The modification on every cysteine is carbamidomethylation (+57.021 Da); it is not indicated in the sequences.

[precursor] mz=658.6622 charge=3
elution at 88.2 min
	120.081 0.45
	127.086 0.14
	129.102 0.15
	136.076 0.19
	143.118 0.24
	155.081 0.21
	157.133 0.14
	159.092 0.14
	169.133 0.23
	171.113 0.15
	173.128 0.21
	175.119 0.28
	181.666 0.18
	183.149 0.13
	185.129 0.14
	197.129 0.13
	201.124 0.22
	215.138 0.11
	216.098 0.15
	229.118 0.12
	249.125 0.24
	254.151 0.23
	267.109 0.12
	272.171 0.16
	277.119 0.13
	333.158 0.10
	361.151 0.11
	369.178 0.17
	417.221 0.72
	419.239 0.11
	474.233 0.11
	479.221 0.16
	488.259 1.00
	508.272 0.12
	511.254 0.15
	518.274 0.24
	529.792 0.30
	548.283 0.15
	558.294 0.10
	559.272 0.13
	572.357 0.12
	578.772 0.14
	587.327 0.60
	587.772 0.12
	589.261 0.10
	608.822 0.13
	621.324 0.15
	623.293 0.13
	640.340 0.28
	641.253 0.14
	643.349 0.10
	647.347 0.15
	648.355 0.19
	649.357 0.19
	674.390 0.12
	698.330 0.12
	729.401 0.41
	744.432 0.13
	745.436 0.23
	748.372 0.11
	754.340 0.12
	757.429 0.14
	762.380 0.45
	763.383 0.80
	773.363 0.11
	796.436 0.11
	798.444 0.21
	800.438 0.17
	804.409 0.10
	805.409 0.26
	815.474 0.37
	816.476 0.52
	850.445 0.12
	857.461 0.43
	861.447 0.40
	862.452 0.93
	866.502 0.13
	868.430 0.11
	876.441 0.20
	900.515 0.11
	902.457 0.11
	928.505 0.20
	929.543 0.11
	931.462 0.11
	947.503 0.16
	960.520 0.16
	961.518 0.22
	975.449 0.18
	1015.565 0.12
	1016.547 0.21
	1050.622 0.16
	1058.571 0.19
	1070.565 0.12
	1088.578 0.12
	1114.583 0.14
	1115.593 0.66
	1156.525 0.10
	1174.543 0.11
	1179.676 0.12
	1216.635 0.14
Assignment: GGTYLDPEAAAAGAAAVAGQGR - confident, 99%
PTMs: none | Theoretical neutral mass: 1972.9603 Da | Error: +2.3 ppm | Explained intensity: 25% | Bond coverage: 11 of 21 | Source protein: 2,3-bisphosphoglycerate-dependent phosphoglycerate mutase (gpmA, P9WIC9) | Neutral mass: 1972.965 Da | Order not shown by the fragments: G1-T3, Y4-A9, G19-G21
Fragment matches: 136.076 (imm Y) | 175.119 (y(1)+) | 216.098 (b(3)+) | 361.151 (b(4)-H2O+) | 369.178 (internal PEAA) | 417.221 (y(4)+) | 474.233 (b(5)-H2O+) | 488.259 (y(5)+) | 511.254 (internal PEAAAA) | 587.327 (y(6)+) | 589.261 (b(6)-H2O+) | 729.401 (y(8)+) | 800.438 (y(9)+) | 857.461 (y(10)+) | 928.505 (y(11)+) | 975.449 (b(10)+) | 1070.565 (y(13)+) | 1156.525 (b(13)-H2O+) | 1174.543 (b(13)+)
Likely interfering peptide: VTGPVVDVEFPR [z=2] - 201.124 (b(2)+) | 272.171 (y(2)+) | 419.239 (y(3)+) | 548.283 (y(4)+) | 762.380 (y(6)+) | 861.447 (y(7)+) | 960.520 (y(8)+)

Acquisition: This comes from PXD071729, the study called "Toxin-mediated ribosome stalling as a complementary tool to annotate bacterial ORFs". Sample origin: Mycobacterium tuberculosis H37Rv. Proteolytic enzyme: trypsin. Instrument used: Orbitrap Eclipse.